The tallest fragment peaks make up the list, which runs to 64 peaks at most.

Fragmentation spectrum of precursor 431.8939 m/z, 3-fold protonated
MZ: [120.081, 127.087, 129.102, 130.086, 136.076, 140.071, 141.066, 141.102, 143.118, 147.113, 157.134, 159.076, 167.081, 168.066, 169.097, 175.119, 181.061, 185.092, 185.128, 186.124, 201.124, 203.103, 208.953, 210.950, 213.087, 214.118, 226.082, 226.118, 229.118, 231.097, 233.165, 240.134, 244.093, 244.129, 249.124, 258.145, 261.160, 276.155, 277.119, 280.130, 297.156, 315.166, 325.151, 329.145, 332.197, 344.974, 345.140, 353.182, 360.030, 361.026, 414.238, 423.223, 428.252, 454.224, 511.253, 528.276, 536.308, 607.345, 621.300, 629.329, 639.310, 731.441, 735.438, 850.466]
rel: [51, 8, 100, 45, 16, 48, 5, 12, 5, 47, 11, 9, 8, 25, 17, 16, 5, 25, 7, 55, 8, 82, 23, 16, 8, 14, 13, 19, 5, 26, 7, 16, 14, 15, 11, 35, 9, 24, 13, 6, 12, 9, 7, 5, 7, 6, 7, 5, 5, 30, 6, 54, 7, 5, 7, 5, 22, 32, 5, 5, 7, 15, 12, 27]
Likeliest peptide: TENVDKAIFEK (0.99)
Modifications: none
Chemical formula: C57H92N14O20
Explained intensity: 51%
Bonds covered: 9 of 10
Measured neutral mass: 1292.660 Da
Termini: one end was not made by the enzyme
Peak identities: y1 (147.113) | y2 (276.155) | y3 (423.223) | y4 (536.308) | y5 (607.345) | y6 (735.438) | y7 (850.466) | b2 (231.097) | b3 (345.140) | y1-18 (129.102) | y1-17 (130.086) | y2-18 (258.145) | b2-18 (213.087) | a2 (203.103) | int DKA (315.166) | int NVD (329.145) | int AIF (332.197) | int VDKA (414.238) | int DKAI (428.252) | imm(F) (120.081)

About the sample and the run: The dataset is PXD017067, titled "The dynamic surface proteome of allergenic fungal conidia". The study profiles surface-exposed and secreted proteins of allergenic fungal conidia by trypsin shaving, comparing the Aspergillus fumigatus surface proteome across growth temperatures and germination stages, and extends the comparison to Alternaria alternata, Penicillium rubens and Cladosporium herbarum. Sample conditions: organism: Alternaria alternata; material: resting conidia. The protease used was trypsin. The mass spectrometer used for acquisition was Q Exactive.